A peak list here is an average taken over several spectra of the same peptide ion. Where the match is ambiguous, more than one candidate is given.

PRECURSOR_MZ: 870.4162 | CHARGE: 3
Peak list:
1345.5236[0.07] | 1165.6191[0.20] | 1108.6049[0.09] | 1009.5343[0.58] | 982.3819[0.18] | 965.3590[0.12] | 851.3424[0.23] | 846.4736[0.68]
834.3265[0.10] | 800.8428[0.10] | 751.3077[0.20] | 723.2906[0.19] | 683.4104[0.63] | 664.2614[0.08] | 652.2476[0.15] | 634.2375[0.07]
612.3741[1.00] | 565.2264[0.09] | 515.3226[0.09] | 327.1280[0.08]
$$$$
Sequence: QGDTSYAQMFTDVGVYYAPGAVLR [confident, 99%]
Mods: none
Chemical formula: C117H173N29O37S
Theoretical neutral mass: 2608.2268 Da
Share of listed intensity explained: 90%
Backbone bonds with an ion: 12 of 23
Ions assigned: 515.3226: y5, 612.3741: y6, 683.4104: y7, 846.4736: y8, 1009.5343: y9, 1108.6049: y10, 1165.6191: y11, 652.2476: b6, 723.2906: b7, 851.3424: b8, 982.3819: b9, 1345.5236: b12, 634.2375: b6-H2O, 834.3265: b8-NH3, 965.3590: b9-NH3, 327.1280: int YY

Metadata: The sample comes from Zea mays. Acquired with CID fragmentation.